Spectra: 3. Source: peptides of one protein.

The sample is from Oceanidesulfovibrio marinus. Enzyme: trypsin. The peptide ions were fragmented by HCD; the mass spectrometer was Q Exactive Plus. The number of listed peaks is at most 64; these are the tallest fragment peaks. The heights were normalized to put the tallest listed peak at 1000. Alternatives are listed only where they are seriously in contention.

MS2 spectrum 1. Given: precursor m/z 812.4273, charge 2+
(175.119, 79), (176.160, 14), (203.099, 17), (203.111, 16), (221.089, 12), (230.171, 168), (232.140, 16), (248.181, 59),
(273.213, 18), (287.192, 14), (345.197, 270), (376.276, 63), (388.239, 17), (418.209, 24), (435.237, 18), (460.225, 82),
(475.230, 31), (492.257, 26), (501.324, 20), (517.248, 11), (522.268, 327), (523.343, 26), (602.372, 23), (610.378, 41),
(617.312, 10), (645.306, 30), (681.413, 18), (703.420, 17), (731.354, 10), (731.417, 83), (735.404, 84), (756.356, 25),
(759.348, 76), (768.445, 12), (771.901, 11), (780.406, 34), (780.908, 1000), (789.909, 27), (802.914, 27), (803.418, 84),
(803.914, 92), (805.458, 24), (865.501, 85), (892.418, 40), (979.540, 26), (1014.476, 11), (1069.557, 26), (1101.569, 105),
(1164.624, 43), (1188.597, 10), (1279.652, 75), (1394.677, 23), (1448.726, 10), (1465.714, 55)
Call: (+229.16)-N(+0.98)DGQNPSASFK(+229.16) (0.99)
Fragment ions:
376.276,y1+
523.343,y2+
610.378,y3+
681.413,y4+
768.445,y5+
865.501,y6+
979.540,y7+
1164.624,y9+
1279.652,y10+
345.197,b1+
460.225,b2+
517.248,b3+
645.306,b4+
759.348,b5+
1014.476,b8+
617.312,a4+
731.354,a5+
803.418,parent-H2O++
803.914,parent-NH3++
230.171,tag ion

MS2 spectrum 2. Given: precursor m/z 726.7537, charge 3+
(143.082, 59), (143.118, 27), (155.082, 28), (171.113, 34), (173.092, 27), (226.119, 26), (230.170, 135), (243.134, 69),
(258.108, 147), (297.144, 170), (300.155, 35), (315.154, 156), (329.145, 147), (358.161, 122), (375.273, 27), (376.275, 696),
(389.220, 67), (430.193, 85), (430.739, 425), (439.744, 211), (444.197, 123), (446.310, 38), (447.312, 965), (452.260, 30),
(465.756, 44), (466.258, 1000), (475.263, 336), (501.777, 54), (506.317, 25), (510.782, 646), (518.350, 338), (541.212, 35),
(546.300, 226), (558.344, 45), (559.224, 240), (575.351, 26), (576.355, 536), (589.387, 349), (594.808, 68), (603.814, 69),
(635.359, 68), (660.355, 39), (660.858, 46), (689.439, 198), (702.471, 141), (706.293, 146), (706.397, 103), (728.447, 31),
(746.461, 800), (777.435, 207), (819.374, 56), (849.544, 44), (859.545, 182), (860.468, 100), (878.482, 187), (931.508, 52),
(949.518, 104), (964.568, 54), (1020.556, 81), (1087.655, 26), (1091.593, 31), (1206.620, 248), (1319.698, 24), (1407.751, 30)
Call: (+229.16)-YLEAATAAADLLGLEAK(+229.16) (0.99)
Fragment ions:
376.275,y1+
447.312,y2+
576.355,y3+
689.439,y4+
746.461,y5+
859.545,y6+
1087.655,y8+
506.317,b2+
635.359,b3+
706.397,b4+
777.435,b5+
878.482,b6+
949.518,b7+
1020.556,b8+
1091.593,b9+
1206.620,b10+
1319.698,b11+
558.344,y3-H2O+
728.447,y5-H2O+
860.468,b6-H2O+
931.508,b7-H2O+
143.082,int. AA
143.118,int. LG-CO
155.082,int. AT-H2O
171.113,int. LG
173.092,int. AT
243.134,int. LE
258.108,int. AAD
300.155,int. ADL
329.145,int. AAAD
230.170,tag ion

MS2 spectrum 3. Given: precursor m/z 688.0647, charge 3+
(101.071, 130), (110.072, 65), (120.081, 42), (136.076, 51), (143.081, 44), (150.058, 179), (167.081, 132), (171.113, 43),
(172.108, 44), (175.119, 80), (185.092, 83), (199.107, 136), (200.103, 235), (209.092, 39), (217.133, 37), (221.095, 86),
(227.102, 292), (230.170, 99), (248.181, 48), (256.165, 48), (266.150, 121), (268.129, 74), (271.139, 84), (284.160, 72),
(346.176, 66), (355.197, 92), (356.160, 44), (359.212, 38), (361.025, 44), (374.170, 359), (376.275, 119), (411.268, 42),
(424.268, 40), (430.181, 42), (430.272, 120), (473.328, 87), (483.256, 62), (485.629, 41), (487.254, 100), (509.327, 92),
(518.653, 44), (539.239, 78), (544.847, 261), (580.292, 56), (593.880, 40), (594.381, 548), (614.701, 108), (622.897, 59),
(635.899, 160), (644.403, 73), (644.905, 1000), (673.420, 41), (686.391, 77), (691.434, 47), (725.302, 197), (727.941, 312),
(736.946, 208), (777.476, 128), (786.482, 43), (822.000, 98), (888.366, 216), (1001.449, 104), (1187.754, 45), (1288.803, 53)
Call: (+229.16)-K(+229.16)YAPVAVTPSVAQAAM (0.99)
Fragment ions:
150.058,y1+
221.095,y2+
411.268,b3++
509.327,b5++
544.847,b6++
1187.754,b7+
594.381,b7++
1288.803,b8+
644.905,b8++
736.946,b10++
786.482,b11++
822.000,b12++
635.899,b8-H2O++
727.941,b10-H2O++
777.476,b11-H2O++
143.081,int. AA
167.081,int. PS-H2O
171.113,int. VA
172.108,int. AQ-CO
185.092,int. PS
199.107,int. TP
200.103,int. AQ
266.150,int. PSV-H2O
271.139,int. AQA
284.160,int. PSV
355.197,int. PSVA
483.256,int. PSVAQ
101.071,Q immonium
136.076,Y immonium
230.170,tag ion

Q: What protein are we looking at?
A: Threonine synthase (thrC, A0A6P1ZHD2).

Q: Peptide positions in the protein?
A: NDGQNPSASFK (109-119), KYAPVAVTPSVAQAAM (306-321), YLEAATAAADLLGLEAK (454-470).

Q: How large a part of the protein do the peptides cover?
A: 44/471 residues (9%).